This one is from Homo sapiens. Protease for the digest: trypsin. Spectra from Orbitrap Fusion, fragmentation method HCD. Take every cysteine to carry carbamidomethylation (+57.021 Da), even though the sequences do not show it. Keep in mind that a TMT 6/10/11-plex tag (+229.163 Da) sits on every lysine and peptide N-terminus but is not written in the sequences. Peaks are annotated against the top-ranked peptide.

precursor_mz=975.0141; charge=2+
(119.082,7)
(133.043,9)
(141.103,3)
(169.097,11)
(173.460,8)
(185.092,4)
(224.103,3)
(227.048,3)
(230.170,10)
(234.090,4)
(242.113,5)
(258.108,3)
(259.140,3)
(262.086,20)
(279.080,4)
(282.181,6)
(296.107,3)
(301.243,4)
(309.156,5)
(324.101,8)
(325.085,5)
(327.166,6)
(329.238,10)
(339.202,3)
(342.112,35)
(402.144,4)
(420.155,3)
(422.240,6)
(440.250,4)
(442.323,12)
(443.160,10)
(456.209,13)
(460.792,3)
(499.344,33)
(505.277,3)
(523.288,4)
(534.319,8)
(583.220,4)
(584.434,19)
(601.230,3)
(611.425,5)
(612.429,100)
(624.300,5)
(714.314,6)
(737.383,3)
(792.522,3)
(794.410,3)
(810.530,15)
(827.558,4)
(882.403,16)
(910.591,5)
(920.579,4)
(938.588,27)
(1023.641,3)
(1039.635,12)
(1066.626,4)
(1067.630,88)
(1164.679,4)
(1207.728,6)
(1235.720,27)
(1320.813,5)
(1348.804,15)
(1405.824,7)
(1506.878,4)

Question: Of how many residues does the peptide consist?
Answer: A total of 16 residues.

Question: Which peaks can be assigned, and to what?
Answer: y2 (342.112), y3 (443.160), y5 (601.230), y6 (714.314), y8 (882.403), b1 (329.238), b2 (442.323), b3 (499.344), b4 (612.429), b6 (810.530), b7 (938.588), b8 (1067.630), b9 (1164.679), b10 (1235.720), b11 (1348.804), b12 (1405.824), b13 (1506.878), y2-H2O (324.101), y5-H2O (583.220), b6-H2O (792.522), b7-H2O (920.579), a1 (301.243), a4 (584.434), a7 (910.591), a8 (1039.635), a10 (1207.728), a11 (1320.813), internal-PA-CO (141.103), internal-PA (169.097), internal-TC-CO (234.090), internal-QE (258.108), internal-TC (262.086), internal-PAL (282.181), internal-PTQ-H2O (309.156), internal-PTQ (327.166), internal-PALG (339.202), internal-GTTC (420.155), internal-LPTQ (440.250), internal-PTQE (456.209), internal-PTQEPA (624.300), imm(C(cam)) (133.043), intact tag (230.170)

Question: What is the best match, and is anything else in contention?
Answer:
1) VLGLPTQEPALGTTCY 99%

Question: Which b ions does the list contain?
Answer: b1, b2, b3, b4, b6, b7, b8, b9, b10, b11, b12 and b13.